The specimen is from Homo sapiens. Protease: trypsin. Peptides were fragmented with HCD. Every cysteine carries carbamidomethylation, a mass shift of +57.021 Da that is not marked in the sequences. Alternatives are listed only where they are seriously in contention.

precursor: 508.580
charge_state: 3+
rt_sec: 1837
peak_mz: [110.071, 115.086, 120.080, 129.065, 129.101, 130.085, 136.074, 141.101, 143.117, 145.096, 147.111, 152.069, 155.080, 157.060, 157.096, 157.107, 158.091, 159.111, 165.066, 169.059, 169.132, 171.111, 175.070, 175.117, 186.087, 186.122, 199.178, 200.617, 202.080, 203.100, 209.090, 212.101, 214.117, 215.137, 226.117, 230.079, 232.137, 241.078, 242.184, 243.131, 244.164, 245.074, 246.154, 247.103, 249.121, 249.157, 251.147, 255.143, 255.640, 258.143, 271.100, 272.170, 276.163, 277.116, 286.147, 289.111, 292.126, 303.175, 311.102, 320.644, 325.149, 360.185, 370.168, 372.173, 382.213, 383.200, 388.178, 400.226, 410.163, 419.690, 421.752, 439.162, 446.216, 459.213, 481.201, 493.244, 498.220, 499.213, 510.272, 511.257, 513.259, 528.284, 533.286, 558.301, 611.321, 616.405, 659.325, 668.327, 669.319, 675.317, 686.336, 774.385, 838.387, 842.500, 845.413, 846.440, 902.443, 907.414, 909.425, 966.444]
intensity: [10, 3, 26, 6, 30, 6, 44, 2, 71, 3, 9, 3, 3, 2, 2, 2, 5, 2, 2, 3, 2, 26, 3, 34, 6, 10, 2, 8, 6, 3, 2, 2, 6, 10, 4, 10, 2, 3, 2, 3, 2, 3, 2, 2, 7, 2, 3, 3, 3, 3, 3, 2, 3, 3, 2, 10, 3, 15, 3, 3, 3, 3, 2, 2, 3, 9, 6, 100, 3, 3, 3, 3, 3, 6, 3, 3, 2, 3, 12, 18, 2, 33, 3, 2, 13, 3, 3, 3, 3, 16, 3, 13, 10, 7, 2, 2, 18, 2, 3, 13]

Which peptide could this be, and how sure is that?
AVSSNVGAYM[+15.9949]QPGAR
Confidence in the match: firm, 99%

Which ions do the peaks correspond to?
y4 (400.226); a2 (143.117); Imm-Y (136.074); y1 (175.117); y5 (528.284); internal VG-CO (129.101); b2 (171.111); y9-CH4SO (902.443); y5-NH3 (511.257); y6 (675.317); y3 (303.175); y9 (966.444); y7-CH4SO (774.385); y6-CH4SO (611.321); internal SSN (289.111); internal NV-CO (186.122); y7 (838.387); y4-NH3 (383.200); y4++ (200.617); b5 (459.213); internal GA (129.065); internal NV (214.117); internal VSSN (388.178); internal SN (202.080); y1-NH3 (158.091); internal QP (226.117); internal YM[+15.9949]Q (439.162); internal GAY (292.126); y8 (909.425); internal YM[+15.9949] (311.102); internal PG (155.080); internal SSN-H2O (271.100); y4-H2O (382.213); b8 (686.336); y7++ (419.690); internal SS (175.070); b8-H2O (668.327); b3 (258.143); b8-NH3 (669.319); y1-H2O (157.107); y2 (246.154); internal VG (157.096); internal SS-H2O (157.060); y3-NH3 (286.147); y8-CH4SO (845.413)

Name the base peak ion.
Ion y4 is the peak at m/z 400.226: the last 4 residues (PGAR), charge 1+.

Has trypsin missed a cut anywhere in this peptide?
Count: 0.

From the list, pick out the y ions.
y1, y2, y3, y4, y5, y6, y7, y8 and y9.